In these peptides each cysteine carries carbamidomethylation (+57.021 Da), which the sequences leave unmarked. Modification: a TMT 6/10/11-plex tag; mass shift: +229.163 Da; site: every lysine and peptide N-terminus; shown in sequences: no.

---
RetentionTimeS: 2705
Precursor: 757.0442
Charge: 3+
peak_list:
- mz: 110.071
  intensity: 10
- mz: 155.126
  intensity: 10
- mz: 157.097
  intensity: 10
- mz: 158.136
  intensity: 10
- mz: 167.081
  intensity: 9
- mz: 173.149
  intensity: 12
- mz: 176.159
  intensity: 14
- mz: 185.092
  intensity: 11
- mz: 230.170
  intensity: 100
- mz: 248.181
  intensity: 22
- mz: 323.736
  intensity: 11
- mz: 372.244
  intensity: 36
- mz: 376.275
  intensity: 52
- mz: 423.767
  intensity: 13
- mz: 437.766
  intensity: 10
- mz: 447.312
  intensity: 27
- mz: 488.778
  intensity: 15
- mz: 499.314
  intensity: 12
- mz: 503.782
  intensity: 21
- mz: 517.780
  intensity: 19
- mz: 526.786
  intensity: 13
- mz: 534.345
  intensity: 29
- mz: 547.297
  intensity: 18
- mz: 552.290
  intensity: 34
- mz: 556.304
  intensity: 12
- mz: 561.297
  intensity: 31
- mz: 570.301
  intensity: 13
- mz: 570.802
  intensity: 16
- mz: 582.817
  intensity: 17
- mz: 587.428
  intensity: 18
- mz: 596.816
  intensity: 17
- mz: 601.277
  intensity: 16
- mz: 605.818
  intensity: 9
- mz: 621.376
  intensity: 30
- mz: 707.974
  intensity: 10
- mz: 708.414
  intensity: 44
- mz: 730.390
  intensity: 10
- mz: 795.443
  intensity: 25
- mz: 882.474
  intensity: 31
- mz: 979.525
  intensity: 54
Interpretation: KSS[+79.9663]MCSAPSSSSSAK - 80%; or KS[+79.9663]SMCSAPSSSSSAK - 15%
The doubt is over which residue is modified.
Observed mass: 2268.111 Da
Fragment ions, taking the likeliest candidate:
internal-PS-CO: 157.097
internal-PS-H2O: 167.081
internal-PS: 185.092
intact tag: 230.170
b3-H3PO4++: 372.244
y1+: 376.275
b4-H3PO4++: 437.766
y2+: 447.312
b5-H3PO4++: 517.780
y3+: 534.345
b6-H3PO4++: 561.297
b1+: 587.428
b7-H3PO4++: 596.816
b6-H2O++: 601.277
y4+: 621.376
y5+: 708.414
y6+: 795.443
y7+: 882.474
y8+: 979.525

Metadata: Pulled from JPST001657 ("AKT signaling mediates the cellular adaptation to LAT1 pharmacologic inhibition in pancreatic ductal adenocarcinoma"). Material from Homo sapiens was analysed. The digestion used trypsin. Instrument of acquisition: Q Exactive.